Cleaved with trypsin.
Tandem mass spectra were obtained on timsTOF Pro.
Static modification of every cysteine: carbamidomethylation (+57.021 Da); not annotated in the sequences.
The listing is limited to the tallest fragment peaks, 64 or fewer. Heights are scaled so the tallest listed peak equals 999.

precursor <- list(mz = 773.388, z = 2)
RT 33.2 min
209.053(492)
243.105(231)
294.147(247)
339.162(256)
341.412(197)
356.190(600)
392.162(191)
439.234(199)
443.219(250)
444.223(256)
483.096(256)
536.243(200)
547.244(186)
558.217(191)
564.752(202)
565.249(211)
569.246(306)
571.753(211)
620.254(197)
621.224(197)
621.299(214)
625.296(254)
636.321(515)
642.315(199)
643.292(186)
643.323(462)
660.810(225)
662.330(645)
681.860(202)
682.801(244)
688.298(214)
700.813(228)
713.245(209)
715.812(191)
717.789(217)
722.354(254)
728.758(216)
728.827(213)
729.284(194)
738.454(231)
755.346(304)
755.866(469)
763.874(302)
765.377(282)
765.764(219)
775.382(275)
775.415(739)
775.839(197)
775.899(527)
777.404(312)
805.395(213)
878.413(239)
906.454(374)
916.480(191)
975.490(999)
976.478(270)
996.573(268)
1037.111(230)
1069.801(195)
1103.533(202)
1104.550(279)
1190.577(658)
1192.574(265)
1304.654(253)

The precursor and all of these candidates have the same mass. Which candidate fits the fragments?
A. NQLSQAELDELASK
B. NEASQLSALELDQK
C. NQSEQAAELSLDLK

Candidate A. Per candidate, the matched b and y ions number 8 for A, 0 for B and 1 for C.

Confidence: high
Explained peaks:
243.11 → b2
339.16 → b3-NH3
356.19 → b3
443.22 → b4
444.22 → y8-NH3++
625.30 → b6-NH3
642.32 → b6
643.32 → y12-H2O++
662.33 → y6
775.42 → y7
975.49 → y9
1103.53 → y10
1190.58 → y11